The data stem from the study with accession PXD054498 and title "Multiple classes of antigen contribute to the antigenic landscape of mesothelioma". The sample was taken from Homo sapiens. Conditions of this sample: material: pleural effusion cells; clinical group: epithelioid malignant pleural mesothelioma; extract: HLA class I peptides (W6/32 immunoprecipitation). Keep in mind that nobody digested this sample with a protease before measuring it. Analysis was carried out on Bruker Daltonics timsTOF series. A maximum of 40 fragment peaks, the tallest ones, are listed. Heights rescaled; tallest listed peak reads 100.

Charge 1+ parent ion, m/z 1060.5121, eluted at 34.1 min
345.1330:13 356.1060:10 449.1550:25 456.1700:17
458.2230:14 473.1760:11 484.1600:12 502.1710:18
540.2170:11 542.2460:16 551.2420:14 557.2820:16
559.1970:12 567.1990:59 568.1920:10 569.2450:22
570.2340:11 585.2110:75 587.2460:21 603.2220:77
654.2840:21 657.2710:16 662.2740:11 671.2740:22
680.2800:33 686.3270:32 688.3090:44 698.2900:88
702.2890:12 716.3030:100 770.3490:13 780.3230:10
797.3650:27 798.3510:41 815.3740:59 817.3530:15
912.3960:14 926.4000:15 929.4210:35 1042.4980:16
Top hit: EEDQTLVNL 99%
PTMs: none | Calculated monoisotopic mass: 1059.5084 Da | Matched intensity: 58% | Source protein: Heterogeneous nuclear ribonucleoprotein U-like protein 2 (HNRNPUL2, Q1KMD3) | Protein's organism: Homo sapiens | Observed mass: 1059.505 Da
Identified fragments: b4 = 502.1710 | b5 = 603.2220 | b6 = 716.3030 | b7 = 815.3740 | b8 = 929.4210 | b4-H2O = 484.1600 | b5-H2O = 585.2110 | b6-H2O = 698.2900 | b7-H2O = 797.3650 | b7-NH3 = 798.3510 | b8-NH3 = 912.3960 | a6 = 688.3090 | precursor-H2O = 1042.4980 | DQT internal = 345.1330 | DQTL internal = 458.2230